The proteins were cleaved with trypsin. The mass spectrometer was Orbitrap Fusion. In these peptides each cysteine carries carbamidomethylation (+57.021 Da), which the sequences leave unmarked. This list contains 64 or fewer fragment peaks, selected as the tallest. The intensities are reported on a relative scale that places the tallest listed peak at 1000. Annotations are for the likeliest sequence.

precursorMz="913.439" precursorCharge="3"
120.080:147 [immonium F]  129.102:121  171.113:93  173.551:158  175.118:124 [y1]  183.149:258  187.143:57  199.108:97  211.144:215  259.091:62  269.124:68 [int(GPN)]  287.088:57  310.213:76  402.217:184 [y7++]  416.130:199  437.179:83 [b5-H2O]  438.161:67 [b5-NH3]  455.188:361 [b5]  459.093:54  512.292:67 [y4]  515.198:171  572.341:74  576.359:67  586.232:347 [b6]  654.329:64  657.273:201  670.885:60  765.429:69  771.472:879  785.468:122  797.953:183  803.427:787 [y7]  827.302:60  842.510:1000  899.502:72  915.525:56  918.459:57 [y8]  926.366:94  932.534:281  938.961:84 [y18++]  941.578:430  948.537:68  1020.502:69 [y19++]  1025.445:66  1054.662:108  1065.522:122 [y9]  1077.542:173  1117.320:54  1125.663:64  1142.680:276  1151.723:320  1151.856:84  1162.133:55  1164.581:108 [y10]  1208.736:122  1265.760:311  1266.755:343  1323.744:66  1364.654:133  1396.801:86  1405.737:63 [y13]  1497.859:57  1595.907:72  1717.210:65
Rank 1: (ac)-SGPNGMLYGGDEIGALVFDPGHHSLR - strong, 90%
Modifications: acetylation on the N-terminus
Chemical formula: C120H180N34O38S
Monoisotopic mass: 2737.2918 Da
Matched intensity: 26%
Measured neutral mass: 2737.295 Da
Stretches of unproven order: S1-G5, G9-I13, G14-L16, P20-H22, H23-L25